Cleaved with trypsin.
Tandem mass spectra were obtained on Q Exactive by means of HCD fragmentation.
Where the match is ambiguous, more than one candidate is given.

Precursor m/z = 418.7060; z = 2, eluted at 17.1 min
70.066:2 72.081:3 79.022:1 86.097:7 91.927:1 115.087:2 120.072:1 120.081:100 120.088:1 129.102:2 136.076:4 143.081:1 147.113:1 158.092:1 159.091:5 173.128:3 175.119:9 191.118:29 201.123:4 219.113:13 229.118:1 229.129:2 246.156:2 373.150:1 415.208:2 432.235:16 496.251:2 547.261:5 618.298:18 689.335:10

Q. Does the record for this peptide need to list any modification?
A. None to report.

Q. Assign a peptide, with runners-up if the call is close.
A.
#1 FAADWAR [0.99]

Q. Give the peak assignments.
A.
imm(F): 120.08
a(2): 191.12
y(5): 618.30
y(3): 432.24
b(2): 219.11
y(6): 689.34
y(1): 175.12
y(4): 547.26
imm(W): 159.09
y(2)-NH3: 229.13
y(2): 246.16
int AA-CO: 115.09
y(3)-NH3: 415.21
int ADW: 373.15
y(1)-NH3: 158.09
int AA: 143.08

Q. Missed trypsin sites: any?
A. None.

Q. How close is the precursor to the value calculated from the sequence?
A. We calculate m/z 418.7061, so the error is -0.3 ppm.

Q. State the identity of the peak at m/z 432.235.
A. What appears at m/z 432.235 is y(3), namely the last 3 residues (WAR), charge 1+.